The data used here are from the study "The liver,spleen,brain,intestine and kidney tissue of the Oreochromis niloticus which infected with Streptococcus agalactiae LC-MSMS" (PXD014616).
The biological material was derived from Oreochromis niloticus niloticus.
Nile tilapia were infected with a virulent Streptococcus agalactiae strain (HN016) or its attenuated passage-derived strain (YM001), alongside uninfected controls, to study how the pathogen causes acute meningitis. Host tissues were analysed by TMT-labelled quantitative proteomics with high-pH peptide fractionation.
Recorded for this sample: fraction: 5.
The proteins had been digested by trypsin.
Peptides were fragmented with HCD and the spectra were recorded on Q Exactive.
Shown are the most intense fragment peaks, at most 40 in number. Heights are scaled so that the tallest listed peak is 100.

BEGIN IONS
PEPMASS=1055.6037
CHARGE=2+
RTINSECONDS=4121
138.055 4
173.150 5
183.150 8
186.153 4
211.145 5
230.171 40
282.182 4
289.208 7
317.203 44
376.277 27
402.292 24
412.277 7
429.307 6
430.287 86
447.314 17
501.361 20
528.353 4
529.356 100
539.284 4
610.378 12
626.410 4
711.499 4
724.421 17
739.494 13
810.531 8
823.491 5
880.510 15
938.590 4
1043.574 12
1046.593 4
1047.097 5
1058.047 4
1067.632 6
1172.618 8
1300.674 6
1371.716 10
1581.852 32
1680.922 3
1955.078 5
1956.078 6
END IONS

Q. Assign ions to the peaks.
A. 183.150 -> internal PI-CO | 211.145 -> internal PI | 230.171 -> tag ion | 282.182 -> internal PIA | 289.208 -> a1 | 317.203 -> b1 | 376.277 -> y1 | 402.292 -> a2 | 412.277 -> b2-H2O | 429.307 -> y2-H2O | 430.287 -> b2 | 447.314 -> y2 | 501.361 -> a3 | 529.356 -> b3 | 539.284 -> internal PIAQE | 610.378 -> y3 | 626.410 -> b4 | 711.499 -> a5 | 724.421 -> y4 | 739.494 -> b5 | 810.531 -> b6 | 823.491 -> y5 | 880.510 -> y6 | 938.590 -> b7 | 1043.574 -> y7 | 1046.593 -> parent-H2O^2+ | 1047.097 -> parent-NH3^2+ | 1067.632 -> b8 | 1172.618 -> y8 | 1300.674 -> y9 | 1371.716 -> y10 | 1581.852 -> y12 | 1680.922 -> y13

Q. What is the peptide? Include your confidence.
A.
1) (+229.16)-SIVPIAQEYGVNYAK(+229.16): confident, 99%